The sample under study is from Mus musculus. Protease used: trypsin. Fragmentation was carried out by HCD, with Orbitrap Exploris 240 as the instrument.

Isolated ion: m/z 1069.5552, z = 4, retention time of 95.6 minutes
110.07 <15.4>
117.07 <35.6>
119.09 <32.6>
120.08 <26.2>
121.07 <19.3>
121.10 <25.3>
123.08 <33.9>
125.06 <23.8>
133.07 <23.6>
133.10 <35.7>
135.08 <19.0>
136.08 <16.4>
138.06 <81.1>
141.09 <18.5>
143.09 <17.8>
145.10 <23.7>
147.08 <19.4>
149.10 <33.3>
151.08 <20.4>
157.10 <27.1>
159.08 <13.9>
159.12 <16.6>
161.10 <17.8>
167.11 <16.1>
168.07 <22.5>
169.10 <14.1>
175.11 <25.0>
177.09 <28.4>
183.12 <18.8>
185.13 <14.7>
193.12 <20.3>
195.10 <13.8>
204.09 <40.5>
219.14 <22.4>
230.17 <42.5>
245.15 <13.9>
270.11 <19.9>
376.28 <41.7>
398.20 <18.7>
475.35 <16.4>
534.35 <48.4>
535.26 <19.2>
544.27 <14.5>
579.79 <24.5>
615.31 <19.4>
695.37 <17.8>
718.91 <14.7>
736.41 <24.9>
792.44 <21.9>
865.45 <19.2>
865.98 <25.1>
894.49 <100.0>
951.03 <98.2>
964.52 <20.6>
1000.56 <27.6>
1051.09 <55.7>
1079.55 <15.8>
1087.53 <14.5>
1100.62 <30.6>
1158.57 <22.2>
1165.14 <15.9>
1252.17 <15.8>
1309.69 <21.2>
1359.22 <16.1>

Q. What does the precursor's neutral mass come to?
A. 4274.192 Da, from (m/z − 1.00728) × 4.

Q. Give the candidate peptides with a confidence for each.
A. TGPAATTLSDTAAAESLVDSSEVTVIGFFK(+229.16)DVESDSAK(+229.16)
Confidence in the match: 0.99

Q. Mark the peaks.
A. [(376.28, "y1"), (534.35, "y3"), (736.41, "y5"), (865.45, "y6"), (964.52, "y7"), (1079.55, "y8"), (718.91, "y9²⁺"), (792.44, "y10²⁺"), (865.98, "y11²⁺"), (894.49, "y12²⁺"), (951.03, "y13²⁺"), (1000.56, "y14²⁺"), (1051.09, "y15²⁺"), (1100.62, "y16²⁺"), (1165.14, "y17²⁺"), (1252.17, "y19²⁺"), (1309.69, "y20²⁺"), (1359.22, "y21²⁺"), (398.20, "b5"), (1087.53, "b12"), (1158.57, "b13"), (695.37, "b8-H2O"), (120.08, "F immonium"), (230.17, "cleaved tag")]

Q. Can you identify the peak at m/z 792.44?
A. At m/z 792.44: y10²⁺, corresponding to the last 10 residues (FKDVESDSAK), charge 2+.